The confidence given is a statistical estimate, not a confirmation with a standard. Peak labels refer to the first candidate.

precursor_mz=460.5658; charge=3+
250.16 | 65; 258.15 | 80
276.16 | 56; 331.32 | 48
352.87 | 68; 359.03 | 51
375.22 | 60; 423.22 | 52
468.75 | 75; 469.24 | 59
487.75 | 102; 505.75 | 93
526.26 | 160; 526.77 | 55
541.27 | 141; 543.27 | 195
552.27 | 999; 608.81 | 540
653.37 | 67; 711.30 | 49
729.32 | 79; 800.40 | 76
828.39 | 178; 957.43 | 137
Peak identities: {"258.15": "y2-H2O+", "276.16": "y2+", "375.22": "y3+", "423.22": "y7++", "487.75": "y8++", "543.27": "y9-H2O++", "552.27": "y9++", "608.81": "y10++"}
Likeliest peptide: YIEENREAVEK
Confidence in the match: very high
PTMs: none
Theoretical neutral mass: 1378.6729 Da
Precursor mass error: +2.0 ppm
Intensity explained: 60%
Bonds covered: 6 of 10
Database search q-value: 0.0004
Organism: Myxococcus xanthus
Order taken from the database: N5-A8, E10-K11

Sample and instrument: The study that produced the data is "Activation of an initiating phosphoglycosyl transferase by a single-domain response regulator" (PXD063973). The sample comes from Myxococcus xanthus DK 1622. Experimental condition: strain: DK1622 background; material: cells. For digestion, trypsin was used. Fragmentation was carried out by HCD, with Orbitrap Exploris 480 as the instrument.